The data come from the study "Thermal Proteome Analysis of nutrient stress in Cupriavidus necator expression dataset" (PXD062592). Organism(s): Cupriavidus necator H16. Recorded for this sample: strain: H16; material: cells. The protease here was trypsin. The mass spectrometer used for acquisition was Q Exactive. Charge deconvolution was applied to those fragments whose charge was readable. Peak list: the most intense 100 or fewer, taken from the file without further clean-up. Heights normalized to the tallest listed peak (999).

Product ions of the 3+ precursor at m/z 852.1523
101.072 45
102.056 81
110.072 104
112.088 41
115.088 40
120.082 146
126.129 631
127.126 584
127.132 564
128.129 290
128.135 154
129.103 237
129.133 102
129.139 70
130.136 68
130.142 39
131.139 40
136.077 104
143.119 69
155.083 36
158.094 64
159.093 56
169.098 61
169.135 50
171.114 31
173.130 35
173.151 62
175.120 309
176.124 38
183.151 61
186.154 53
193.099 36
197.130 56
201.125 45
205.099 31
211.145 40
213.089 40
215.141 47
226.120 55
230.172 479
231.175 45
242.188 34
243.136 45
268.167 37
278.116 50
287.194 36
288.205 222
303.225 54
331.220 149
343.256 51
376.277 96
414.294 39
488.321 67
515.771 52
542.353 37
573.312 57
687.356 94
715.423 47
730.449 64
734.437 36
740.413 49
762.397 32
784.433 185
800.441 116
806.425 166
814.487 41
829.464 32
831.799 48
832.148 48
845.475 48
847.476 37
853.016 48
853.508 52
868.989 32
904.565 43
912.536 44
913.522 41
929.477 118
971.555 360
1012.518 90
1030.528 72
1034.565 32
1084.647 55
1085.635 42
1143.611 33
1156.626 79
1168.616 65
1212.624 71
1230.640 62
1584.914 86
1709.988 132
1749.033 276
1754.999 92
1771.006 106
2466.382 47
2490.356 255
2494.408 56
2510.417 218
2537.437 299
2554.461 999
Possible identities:
1) [+229.1629]-TPQIDPILLRPVDDLELTVR with a sodium ion in place of a proton (+21.982 Da) (unlocalised), weak, 40%
Observed mass: 2553.435 Da
Peak labels: 101.072 (immonium Q) | 102.056 (immonium E) | 112.088 (immonium R-NH3) | 126.129 (reporter ion) | 127.126 (reporter ion) | 127.132 (reporter ion) | 128.129 (reporter ion) | 128.135 (reporter ion) | 129.133 (reporter ion) | 129.139 (reporter ion) | 130.136 (reporter ion) | 130.142 (reporter ion) | 131.139 (reporter ion) | 158.094 (y_1-NH3) | 175.120 (y_1) | 176.124 (y_1 isotope) | 230.172 (cleaved tag) | 231.175 (cleaved tag isotope) | 303.225 (a_1) | 331.220 (b_1) | 488.321 (y_4) | 730.449 (y_6) | 806.425 (b_5) | 845.475 (y_7) | 1156.626 (y_10) | 1709.988 (b_13) | 1749.033 (y_15) | 2554.461 (p)